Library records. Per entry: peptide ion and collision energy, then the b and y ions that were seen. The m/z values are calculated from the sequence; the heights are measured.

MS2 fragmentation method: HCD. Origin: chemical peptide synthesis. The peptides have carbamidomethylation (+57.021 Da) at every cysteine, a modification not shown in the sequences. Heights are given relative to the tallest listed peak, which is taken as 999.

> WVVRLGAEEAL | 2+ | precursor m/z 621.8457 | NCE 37
132.102	999	y1
203.139	322	y2
286.155	144	b2
456.259	51	b8^2
520.780	25	b9^2
541.325	107	b4
654.409	41	b5
782.467	161	b7
858.468	86	y8
911.510	667	b8
957.536	459	y9
1040.552	687	b9
1056.605	153	y10
1111.589	215	b10

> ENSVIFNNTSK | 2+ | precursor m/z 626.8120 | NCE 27
147.113	18	y1
234.145	38	y2
244.093	137	b2
331.125	128	b3
335.193	38	y3
430.193	72	b4
449.235	52	y4
461.753	9	y8^2
505.269	9	y9^2
543.277	16	b5
563.278	195	y5
710.347	872	y6
823.431	999	y7
922.499	194	y8
1009.531	276	y9

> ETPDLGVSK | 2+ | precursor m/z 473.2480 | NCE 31
147.113	48	y1
231.098	79	b2
234.145	172	y2
333.213	36	y3
358.203	999	y7^2
390.235	237	y4
408.727	19	y8^2
503.319	278	y5
618.346	289	y6
715.398	618	y7
816.446	5	y8

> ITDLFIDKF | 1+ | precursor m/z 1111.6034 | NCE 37
166.086	14	y1
215.139	102	b2
294.181	113	y2
330.166	999	b3
409.208	69	y3
443.250	117	b4
522.292	29	y4
590.318	38	b5
669.361	15	y5

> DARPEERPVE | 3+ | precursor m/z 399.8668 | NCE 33
148.060	999	y1
172.090	64	b3^2
187.071	119	b2
247.129	52	y2
343.172	410	b3
344.182	136	y3
427.709	828	b7^2
428.214	409	y7^2
440.225	19	b4
476.236	360	b8^2
500.283	172	y4
506.265	625	y8^2
525.770	253	b9^2
541.783	515	y9^2
569.268	143	b5
629.325	198	y5
698.310	58	b6
758.368	84	y6
854.411	7	b7
855.421	136	y7
951.464	21	b8

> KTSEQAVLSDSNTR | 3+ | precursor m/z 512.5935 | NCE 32
175.119	32	y1
230.150	9	b2
276.167	27	y2
287.645	108	b5^2
317.182	8	b3
323.164	102	b6^2
340.154	22	y6^2
372.698	28	b7^2
390.210	44	y3
396.696	34	y7^2
446.225	41	b4
446.230	41	y8^2
472.756	12	b9^2
477.242	385	y4
574.283	197	b5
592.269	346	y5
645.320	711	b6
679.301	999	y6
744.389	495	b7
792.385	690	y7
857.473	63	b8
891.453	39	y8
944.505	8	b9
962.490	11	y9

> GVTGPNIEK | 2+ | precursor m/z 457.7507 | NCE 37
147.113	382	y1
157.097	999	b2
258.145	452	b3
276.155	335	y2
300.671	500	y5^2
315.166	18	b4
329.182	117	y6^2
379.706	17	y7^2
389.239	393	y3
503.282	261	y4
600.335	758	y5
639.346	35	b7
657.357	707	y6
758.404	681	y7
768.389	56	b8

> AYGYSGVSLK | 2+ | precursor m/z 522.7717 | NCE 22
147.113	18	y1
235.108	459	b2
260.197	9	y2
292.129	115	b3
347.229	39	y3
377.211	5	y7^2
405.721	9	y8^2
446.297	7	y4
455.193	35	b4
487.253	190	y9^2
503.319	61	y5
542.225	13	b5
590.351	194	y6
599.246	2	b6
698.314	9	b7
753.414	90	y7
785.346	2	b8
810.436	999	y8
898.430	4	b9
973.499	21	y9

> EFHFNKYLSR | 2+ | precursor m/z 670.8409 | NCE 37
175.119	187	y1
262.151	85	y2
277.118	10	b2
375.235	128	y3
414.177	408	b3
464.256	42	y7^2
532.785	420	y8^2
538.298	209	y4
561.246	32	b4
606.320	56	y9^2
666.393	219	y5
675.289	8	b5
780.436	653	y6
927.505	999	y7
1064.564	146	y8
1079.531	8	b8

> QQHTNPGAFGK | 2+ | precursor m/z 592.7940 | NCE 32
147.113	324	y1
204.134	999	y2
257.124	175	b2
351.203	473	y3
382.178	61	b7^2
394.183	93	b3
422.240	76	y4
464.735	406	y9^2
495.231	56	b4
576.314	866	y6
609.274	109	b5
690.357	231	y7
791.405	337	y8
834.385	129	b8
928.464	445	y9
981.454	141	b9
1038.475	60	b10

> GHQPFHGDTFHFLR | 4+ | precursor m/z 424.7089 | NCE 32
175.119	243	y1
195.088	731	b2
218.139	20	y3^2
286.669	460	y4^2
288.203	260	y2
323.146	345	b3
352.667	50	b6^2
360.203	82	y5^2
377.189	227	y9^3
381.178	17	b7^2
420.199	73	b4
421.188	44	b11^3
426.212	49	y10^3
435.271	999	y3
438.691	125	b8^2
458.563	123	y11^3
468.240	65	y7^2
470.211	9	b12^3
489.215	150	b9^2
496.751	418	y8^2
562.749	43	b10^2
565.281	361	y9^2
567.267	82	b5
572.330	388	y4
638.815	39	y10^2
687.341	14	y11^2
719.399	78	y5
820.446	47	y6
935.473	25	y7
977.422	15	b9
992.495	86	y8

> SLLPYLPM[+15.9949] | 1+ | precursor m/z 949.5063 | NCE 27
166.053	24	y1
201.123	29	b2
263.106	999	y2
314.207	47	b3
376.190	148	y3
411.260	34	b4
539.253	4	y4
574.324	276	b5
636.306	352	y5
687.408	294	b6
749.390	45	y6
784.460	8	b7

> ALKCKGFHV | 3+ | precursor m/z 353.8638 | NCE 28
118.086	171	y1
185.128	146	b2
255.145	418	y2
374.184	177	y6^2
402.214	137	y3
403.223	33	b7^2
438.231	999	y7^2
459.235	257	y4
471.753	142	b8^2
494.773	369	y8^2
587.330	239	y5
747.361	703	y6
875.456	63	y7